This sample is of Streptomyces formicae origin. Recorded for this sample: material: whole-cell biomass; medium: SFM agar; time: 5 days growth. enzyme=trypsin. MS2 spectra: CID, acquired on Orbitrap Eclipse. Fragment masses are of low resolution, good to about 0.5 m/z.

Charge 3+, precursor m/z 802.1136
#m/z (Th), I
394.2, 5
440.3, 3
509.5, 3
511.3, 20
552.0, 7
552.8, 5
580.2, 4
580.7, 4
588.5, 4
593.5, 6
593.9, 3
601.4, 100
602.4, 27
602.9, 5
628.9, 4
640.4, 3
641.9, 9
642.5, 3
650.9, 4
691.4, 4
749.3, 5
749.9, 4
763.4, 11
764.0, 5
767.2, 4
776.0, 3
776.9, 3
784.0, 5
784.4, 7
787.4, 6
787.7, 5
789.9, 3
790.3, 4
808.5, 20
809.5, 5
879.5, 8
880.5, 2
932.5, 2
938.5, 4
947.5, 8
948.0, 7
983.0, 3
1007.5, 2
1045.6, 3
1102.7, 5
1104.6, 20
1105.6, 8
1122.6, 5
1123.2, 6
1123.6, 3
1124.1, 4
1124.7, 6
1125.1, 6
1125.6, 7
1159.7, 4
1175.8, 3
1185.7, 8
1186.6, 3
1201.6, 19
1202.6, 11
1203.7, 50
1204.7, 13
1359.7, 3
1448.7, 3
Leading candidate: (+304.21)-RITEQIGTPPQAPAEAPAPR
Reliability: 0.99
Calculated monoisotopic mass: 2403.3195 Da | Matched intensity: 64% | Bonds covered: 11 of 19 | Protein match: Carrier domain-containing protein (KY5_2298c, A0A291Q723) | Residues: 30-49 | Protein's organism: Streptomyces formicae | Neutral mass: 2403.319 Da
Interpreted peaks:
| m/z | ion |
|---|---|
| 440.3 | y4 |
| 511.3 | y5 +A |
| 640.4 | y6 +E |
| 808.5 | y8 +PA |
| 879.5 | y9 +A |
| 1007.5 | y10 +Q |
| 1104.6 | y11 +P |
| 1201.6 | y12 +P |
| 601.4 | y12^2 |
| 1359.7 | y14 +GT |
| 932.5 | b5 |
| 1045.6 | b6 +I |
| 1102.7 | b7 +G |
| 1203.7 | b8 +T |
| 650.9 | b9^2 +P |
| 763.4 | b11^2 +PQ |
| 947.5 | b15^2 |
| 983.0 | b16^2 +A |
| 1185.7 | b8-18 |
| 641.9 | b9-18^2 |
| 809.5 | y8 M+1 |
| 880.5 | y9 M+1 |
| 1105.6 | y11 M+1 |
| 1202.6 | y12 M+1 |
| 1204.7 | b8 M+1 |